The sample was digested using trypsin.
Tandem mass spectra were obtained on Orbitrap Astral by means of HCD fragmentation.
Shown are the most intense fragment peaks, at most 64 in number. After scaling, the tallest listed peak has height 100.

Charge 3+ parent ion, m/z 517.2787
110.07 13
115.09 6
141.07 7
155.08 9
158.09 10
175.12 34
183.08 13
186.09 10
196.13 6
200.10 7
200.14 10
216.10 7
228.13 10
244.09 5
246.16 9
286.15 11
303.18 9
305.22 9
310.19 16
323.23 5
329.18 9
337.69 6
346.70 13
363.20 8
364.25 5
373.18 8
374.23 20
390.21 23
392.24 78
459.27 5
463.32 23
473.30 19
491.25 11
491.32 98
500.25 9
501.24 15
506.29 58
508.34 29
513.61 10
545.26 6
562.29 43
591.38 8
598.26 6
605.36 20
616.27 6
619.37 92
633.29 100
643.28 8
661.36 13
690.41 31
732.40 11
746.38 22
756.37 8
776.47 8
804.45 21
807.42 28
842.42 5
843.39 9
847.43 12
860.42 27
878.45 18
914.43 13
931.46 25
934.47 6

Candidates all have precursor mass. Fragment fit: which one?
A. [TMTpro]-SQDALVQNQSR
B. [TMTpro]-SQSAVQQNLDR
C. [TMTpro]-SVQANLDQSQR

Choice C ([TMTpro]-SVQANLDQSQR). Matching the b and y ions to the spectrum gives 3 for A, 2 for B and 12 for C.

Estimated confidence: almost certain
Annotated peaks: 158.09 -> y1-17 | 175.12 -> y1 | 186.09 -> internal-AN | 200.10 -> internal-QA | 200.14 -> internal-VQ-28 | 216.10 -> internal-QS | 228.13 -> internal-VQ | 244.09 -> internal-DQ | 286.15 -> y2-17 | 303.18 -> y2 | 305.22 -> cleaved tag | 364.25 -> a1 | 373.18 -> y3-17 | 390.21 -> y3 | 392.24 -> b1 | 463.32 -> a2 | 473.30 -> b2-18 | 491.32 -> b2 | 500.25 -> y4-18 | 501.24 -> y4-17 | 591.38 -> a3 | 616.27 -> y5-17 | 619.37 -> b3 | 633.29 -> y5 | 690.41 -> b4 | 746.38 -> y6 | 804.45 -> b5 | 842.42 -> y7-18 | 843.39 -> y7-17 | 860.42 -> y7 | 914.43 -> y8-17 | 931.46 -> y8